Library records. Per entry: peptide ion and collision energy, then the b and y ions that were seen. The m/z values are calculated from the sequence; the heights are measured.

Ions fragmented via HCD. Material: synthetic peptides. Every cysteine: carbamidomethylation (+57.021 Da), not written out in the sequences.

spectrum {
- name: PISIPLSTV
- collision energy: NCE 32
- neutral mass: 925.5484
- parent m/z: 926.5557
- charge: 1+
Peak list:
211.144(36%) b2
219.134(2%) y2
298.176(74%) b3
306.166(11%) y3
411.260(14%) b4
419.250(2%) y4
508.313(8%) b5
516.303(100%) y5
621.397(2%) b6
629.387(5%) y6
708.429(2%) b7
}

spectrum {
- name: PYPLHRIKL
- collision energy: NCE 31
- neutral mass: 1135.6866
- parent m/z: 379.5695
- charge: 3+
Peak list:
132.102(48%) y1
260.197(20%) y2
261.123(16%) b2
333.724(25%) y5(2+)
390.266(14%) y6(2+)
438.793(37%) y7(2+)
520.324(8%) y8(2+)
529.382(16%) y4
666.441(100%) y5
779.525(50%) y6
876.578(17%) y7
}

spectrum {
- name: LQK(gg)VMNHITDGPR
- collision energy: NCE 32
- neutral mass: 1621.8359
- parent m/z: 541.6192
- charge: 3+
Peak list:
175.119(6%) y1
242.150(25%) b2
272.172(3%) y2
329.193(100%) y3
398.209(18%) y7(2+)
444.220(11%) y4
455.230(12%) y8(2+)
483.253(8%) b7(2+)
484.288(13%) b3
520.751(19%) y9(2+)
545.268(96%) y5
570.285(27%) y10(2+)
658.352(50%) y6
691.354(75%) y11(2+)
714.397(3%) b5
755.383(14%) y12(2+)
795.411(16%) y7
909.454(16%) y8
965.499(6%) b7
1040.494(26%) y9
1139.563(9%) y10
}

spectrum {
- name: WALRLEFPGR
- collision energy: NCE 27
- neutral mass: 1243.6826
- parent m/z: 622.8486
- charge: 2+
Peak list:
175.119(39%) y1
258.124(14%) b2
329.193(20%) y3
437.748(4%) y7(2+)
476.262(100%) y4
494.290(5%) y8(2+)
507.282(5%) b8(2+)
527.309(15%) b4
529.809(4%) y9(2+)
640.393(5%) b5
718.388(27%) y6
769.436(81%) b6
916.504(44%) b7
1070.578(27%) b9
}

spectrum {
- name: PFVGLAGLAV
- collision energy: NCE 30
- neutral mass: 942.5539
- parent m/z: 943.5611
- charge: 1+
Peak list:
245.128(89%) b2
344.197(74%) b3
401.218(100%) b4
514.302(72%) b5
585.340(52%) b6
642.361(78%) b7
755.445(50%) b8
826.482(28%) b9
}

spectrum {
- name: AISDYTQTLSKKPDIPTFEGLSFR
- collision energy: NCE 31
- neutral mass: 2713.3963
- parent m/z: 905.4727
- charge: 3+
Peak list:
175.119(21%) y1
185.128(30%) b2
272.160(6%) b3
322.187(3%) y2
387.187(13%) b4
409.219(3%) y3
527.272(22%) y9(2+)
550.251(3%) b5
579.325(25%) y5
583.814(3%) y10(2+)
689.854(5%) y12(2+)
708.367(11%) y6
753.901(10%) y13(2+)
774.899(5%) b14(2+)
855.436(21%) y7
861.465(10%) y15(2+)
918.007(5%) y16(2+)
956.484(17%) y8
968.531(8%) y17(2+)
1032.560(10%) y18(2+)
1053.536(100%) y9
1083.084(14%) y19(2+)
1153.599(10%) b21(2+)
1164.615(10%) y20(2+)
1166.620(25%) y10
1222.129(6%) y21(2+)
1265.645(35%) y22(2+)
1281.647(6%) y11
1336.711(6%) b12
1378.700(68%) y12
1506.795(10%) y13
1721.922(3%) y15
}

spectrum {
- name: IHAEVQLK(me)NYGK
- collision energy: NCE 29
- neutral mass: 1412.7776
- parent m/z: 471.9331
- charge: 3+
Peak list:
147.113(12%) y1
204.134(7%) y2
251.150(44%) b2
322.187(5%) b3
367.198(2%) y3
432.751(3%) y7(2+)
451.230(5%) b4
481.241(2%) y4
482.285(15%) y8(2+)
524.301(2%) b9(2+)
546.806(12%) y9(2+)
550.298(2%) b5
582.325(100%) y10(2+)
623.351(8%) y5
650.854(25%) y11(2+)
678.357(5%) b6
736.435(10%) y6
864.494(8%) y7
963.562(5%) y8
1092.605(5%) y9
}